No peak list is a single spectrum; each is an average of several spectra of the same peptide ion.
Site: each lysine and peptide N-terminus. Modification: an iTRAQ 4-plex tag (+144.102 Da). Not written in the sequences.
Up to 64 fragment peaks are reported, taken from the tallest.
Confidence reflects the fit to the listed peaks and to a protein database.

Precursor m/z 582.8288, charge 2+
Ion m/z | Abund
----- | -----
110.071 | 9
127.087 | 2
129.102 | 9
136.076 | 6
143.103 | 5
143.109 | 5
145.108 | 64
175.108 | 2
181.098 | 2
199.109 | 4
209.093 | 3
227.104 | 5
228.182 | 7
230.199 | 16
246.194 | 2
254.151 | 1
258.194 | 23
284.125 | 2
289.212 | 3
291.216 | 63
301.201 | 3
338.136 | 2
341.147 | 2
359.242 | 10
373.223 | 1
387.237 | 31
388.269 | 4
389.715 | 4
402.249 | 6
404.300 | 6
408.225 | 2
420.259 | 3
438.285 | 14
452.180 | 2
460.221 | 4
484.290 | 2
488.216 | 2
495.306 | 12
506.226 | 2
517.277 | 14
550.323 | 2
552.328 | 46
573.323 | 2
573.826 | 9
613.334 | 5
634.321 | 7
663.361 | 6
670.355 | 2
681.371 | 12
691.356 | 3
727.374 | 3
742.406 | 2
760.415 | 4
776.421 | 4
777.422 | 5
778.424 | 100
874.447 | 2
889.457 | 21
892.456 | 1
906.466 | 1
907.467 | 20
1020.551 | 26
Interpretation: IEPEGGFK - 0.99
Modifications: only the fixed ones
Formula: C48[13C]6H85N11[15N]2O15
Calculated mass: 1163.6430 Da
Species: Plasmodium falciparum
Fragment annotation: 145.108 -> whole tag | 199.109 -> int EP-CO | 209.093 -> int EP-H2O | 227.104 -> int EP | 230.199 -> a1 | 258.194 -> b1 | 284.125 -> int PEG | 291.216 -> y1 | 341.147 -> int PEGG | 359.242 -> a2 | 387.237 -> b2 | 389.715 -> y6 2+ | 438.285 -> y2 | 484.290 -> b3 | 488.216 -> int PEGGF | 495.306 -> y3 | 552.328 -> y4 | 573.826 -> prec-H2O 2+ | 613.334 -> b4 | 663.361 -> y5-H2O | 670.355 -> b5 | 681.371 -> y5 | 727.374 -> b6 | 760.415 -> y6-H2O | 778.424 -> y6 | 874.447 -> b7 | 889.457 -> y7-H2O | 907.467 -> y7

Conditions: In terms of species, the sample is from Plasmodium falciparum. Fragmentation mode: HCD.